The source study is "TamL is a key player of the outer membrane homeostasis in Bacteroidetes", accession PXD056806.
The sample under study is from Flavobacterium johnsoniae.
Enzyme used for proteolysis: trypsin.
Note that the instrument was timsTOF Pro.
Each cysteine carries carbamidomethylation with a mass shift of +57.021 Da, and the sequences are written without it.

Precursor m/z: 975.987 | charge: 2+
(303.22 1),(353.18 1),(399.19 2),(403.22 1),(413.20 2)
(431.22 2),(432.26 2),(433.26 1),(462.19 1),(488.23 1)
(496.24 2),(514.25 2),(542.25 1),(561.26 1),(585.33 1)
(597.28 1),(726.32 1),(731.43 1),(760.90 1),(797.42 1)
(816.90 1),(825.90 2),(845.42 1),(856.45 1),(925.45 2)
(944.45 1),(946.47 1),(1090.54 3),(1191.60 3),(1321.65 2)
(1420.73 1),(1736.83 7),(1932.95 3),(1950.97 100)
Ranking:
1. TISETVETTEEWIEKR (confidence 99%)
PTMs: none
Elemental formula: C84H135N21O32
Theoretical neutral mass: 1949.9582 Da
Matched intensity: 83%
Backbone bonds with an ion: 8 of 15
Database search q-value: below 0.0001
From protein: Beta-ketoacyl-[acyl-carrier-protein] synthase III (fabH, A0A1M5MY96)
Location: 21-36
Precursor neutral mass: 1949.959 Da
Order not fixed by the main ion series: S3-E4, T5-E7, T9-E11, W12-I13, K15-R16
Matched peaks: y2 (303.22), a4 (403.22), b4-H2O (413.20), b4 (431.22), y3 (432.26), b5-H2O (514.25), y5 (731.43), y13-NH3²⁺ (816.90), y15²⁺ (925.45), b9-H2O (944.45), y8 (1090.54), y9 (1191.60), y14 (1736.83), precursor (1950.97)